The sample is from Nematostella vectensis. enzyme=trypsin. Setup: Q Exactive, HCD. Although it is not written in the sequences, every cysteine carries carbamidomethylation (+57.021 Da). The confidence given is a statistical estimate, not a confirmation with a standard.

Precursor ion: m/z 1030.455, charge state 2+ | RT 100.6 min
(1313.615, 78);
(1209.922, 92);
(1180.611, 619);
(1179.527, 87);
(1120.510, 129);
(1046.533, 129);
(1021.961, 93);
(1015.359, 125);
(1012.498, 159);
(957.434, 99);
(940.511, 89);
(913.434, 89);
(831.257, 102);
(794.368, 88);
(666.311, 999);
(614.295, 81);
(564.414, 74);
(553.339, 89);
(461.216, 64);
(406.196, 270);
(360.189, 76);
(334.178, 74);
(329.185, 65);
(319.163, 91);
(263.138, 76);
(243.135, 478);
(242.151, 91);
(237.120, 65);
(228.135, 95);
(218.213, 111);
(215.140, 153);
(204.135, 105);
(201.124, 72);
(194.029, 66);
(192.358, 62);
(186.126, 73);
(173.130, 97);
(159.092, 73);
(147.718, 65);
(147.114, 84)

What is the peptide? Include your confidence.
LEYSFNDAYYQPYSDGK
Confidence: 99%

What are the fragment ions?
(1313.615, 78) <unknown>;
(1209.922, 92) <unknown>;
(1180.611, 619) <unknown>;
(1179.527, 87) <unknown>;
(1120.510, 129) <y9>;
(1046.533, 129) <unknown>;
(1021.961, 93) <unknown>;
(1015.359, 125) <unknown>;
(1012.498, 159) <unknown>;
(957.434, 99) <y8>;
(940.511, 89) <unknown>;
(913.434, 89) <unknown>;
(831.257, 102) <unknown>;
(794.368, 88) <y7>;
(666.311, 999) <y6>;
(614.295, 81) <unknown>;
(564.414, 74) <unknown>;
(553.339, 89) <unknown>;
(461.216, 64) <unknown>;
(406.196, 270) <b3>;
(360.189, 76) <unknown>;
(334.178, 74) <unknown>;
(329.185, 65) <unknown>;
(319.163, 91) <y3>;
(263.138, 76) <unknown>;
(243.135, 478) <b2>;
(242.151, 91) <unknown>;
(237.120, 65) <unknown>;
(228.135, 95) <unknown>;
(218.213, 111) <unknown>;
(215.140, 153) <a2>;
(204.135, 105) <y2>;
(201.124, 72) <unknown>;
(194.029, 66) <unknown>;
(192.358, 62) <unknown>;
(186.126, 73) <y2-H2O>;
(173.130, 97) <unknown>;
(159.092, 73) <unknown>;
(147.718, 65) <unknown>;
(147.114, 84) <y1>

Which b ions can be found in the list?
b2 and b3.

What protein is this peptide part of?
F5/8 type C domain-containing protein (NEMVEDRAFT_v1g129973, A7SSH2), residues 138 to 154.

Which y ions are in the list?
y1, y2, y3, y6, y7, y8 and y9.